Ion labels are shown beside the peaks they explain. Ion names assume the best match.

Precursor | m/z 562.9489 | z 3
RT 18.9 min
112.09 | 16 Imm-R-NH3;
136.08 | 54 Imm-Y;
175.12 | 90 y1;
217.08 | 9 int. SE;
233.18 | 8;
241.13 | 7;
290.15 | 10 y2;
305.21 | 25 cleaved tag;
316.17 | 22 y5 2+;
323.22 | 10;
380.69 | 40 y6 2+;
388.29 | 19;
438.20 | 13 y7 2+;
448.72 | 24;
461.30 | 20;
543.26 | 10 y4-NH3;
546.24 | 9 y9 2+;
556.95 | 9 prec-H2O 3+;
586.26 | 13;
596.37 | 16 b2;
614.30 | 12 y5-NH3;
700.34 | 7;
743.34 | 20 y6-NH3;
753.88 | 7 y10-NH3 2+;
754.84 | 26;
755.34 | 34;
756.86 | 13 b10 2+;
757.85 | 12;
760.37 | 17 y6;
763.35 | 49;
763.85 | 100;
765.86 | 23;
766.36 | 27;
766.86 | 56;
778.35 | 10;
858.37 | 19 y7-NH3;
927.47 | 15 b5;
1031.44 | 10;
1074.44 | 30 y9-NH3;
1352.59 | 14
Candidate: YK(tmtpro)SEDEANRDR - firm, 99%
Mods: a TMTpro tag on K2
Cleavages seen: 6 of 10
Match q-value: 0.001
Source protein: Heat shock-related 70 kDa protein 2 (HSPA2, P54652)
Species: Homo sapiens
Measured neutral mass: 1685.825 Da

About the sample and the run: Sample source (organism): Homo sapiens. Peptides were generated by digestion with trypsin. Spectra from Orbitrap Exploris 480, fragmentation method HCD.